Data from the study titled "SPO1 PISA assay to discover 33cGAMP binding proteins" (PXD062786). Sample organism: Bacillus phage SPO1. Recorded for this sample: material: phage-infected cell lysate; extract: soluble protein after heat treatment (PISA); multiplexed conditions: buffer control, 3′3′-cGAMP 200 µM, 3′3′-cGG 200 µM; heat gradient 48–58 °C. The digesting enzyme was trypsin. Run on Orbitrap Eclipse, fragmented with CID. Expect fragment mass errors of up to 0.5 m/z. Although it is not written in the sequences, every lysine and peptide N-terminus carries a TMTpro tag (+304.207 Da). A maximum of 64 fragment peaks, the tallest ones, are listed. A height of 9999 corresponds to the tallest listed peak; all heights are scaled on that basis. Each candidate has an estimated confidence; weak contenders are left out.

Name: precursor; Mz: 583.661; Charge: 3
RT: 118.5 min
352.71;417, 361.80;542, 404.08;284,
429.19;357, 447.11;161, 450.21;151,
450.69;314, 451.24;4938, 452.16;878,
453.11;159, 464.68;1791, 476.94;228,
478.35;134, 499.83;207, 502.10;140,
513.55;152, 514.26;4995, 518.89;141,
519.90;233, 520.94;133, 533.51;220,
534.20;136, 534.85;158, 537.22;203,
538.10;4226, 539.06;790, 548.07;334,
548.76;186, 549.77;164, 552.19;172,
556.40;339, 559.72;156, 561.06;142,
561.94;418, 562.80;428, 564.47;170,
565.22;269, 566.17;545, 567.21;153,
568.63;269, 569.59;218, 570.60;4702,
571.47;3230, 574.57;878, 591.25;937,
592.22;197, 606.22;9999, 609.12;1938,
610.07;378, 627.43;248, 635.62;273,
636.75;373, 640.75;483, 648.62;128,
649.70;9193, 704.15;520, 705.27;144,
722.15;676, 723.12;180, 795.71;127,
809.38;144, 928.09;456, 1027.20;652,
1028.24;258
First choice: FEM(+15.99)EAVLASK
Confidence in the match: 99%
Could also be: n/a
Molecular formula: C66[13C]14H131N13[15N]4O23S; Calculated monoisotopic mass: 1747.9676 Da; Precursor neutral mass: 1747.961 Da; Residues the ladder does not order: F1-A5
Identified fragments:
ion	m/z
y1	451.24
b5++	464.68
b6++	514.26
y2	538.10
y2 isotope	539.06
b7++	570.60
y3-H2O	591.25
y3-H2O isotope	592.22
b8++	606.22
y3	609.12
y3 isotope	610.07
b9++ or y9++	649.70
y4-H2O	704.15
y4-H2O isotope	705.27
y4	722.15
y4 isotope	723.12
b5	928.09
b6	1027.20
b6 isotope	1028.24